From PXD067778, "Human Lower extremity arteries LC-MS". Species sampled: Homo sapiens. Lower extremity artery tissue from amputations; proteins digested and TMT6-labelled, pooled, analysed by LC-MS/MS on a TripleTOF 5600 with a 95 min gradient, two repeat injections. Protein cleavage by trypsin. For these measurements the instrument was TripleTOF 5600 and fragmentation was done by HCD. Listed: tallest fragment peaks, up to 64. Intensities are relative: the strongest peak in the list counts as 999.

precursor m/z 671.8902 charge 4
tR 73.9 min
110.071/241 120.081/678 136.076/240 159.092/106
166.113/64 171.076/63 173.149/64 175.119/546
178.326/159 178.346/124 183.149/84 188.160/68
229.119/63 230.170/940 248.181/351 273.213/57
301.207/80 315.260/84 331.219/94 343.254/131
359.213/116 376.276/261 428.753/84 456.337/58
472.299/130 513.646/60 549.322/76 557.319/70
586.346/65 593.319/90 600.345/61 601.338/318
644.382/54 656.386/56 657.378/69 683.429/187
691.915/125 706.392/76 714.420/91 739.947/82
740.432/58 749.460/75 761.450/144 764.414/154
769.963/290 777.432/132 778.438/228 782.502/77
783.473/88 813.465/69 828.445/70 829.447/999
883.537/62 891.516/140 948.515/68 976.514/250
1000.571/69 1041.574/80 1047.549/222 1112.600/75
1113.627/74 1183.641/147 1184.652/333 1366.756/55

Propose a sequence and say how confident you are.
[TMT6plex]-EIELDFAVPLK[TMT6plex]DVTVPERR
Estimated probability: 0.99
Alternative assignments: nothing close

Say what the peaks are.
immonium F: 120.081
y(2)²⁺: 166.113
y(1): 175.119
internal LD: 229.119
intact tag: 230.170
y(2): 331.219
b(1): 359.213
y(7)²⁺: 428.753
b(2): 472.299
y(11)³⁺: 513.646
y(4): 557.319
b(3): 601.338
y(5): 656.386
internal PLK[TMT6plex]D: 683.429
b(4): 714.420
y(11)-NH3²⁺: 761.450
y(11)²⁺: 769.963
internal PLK[TMT6plex]DV: 782.502
b(5): 829.447
b(6): 976.514
b(7): 1047.549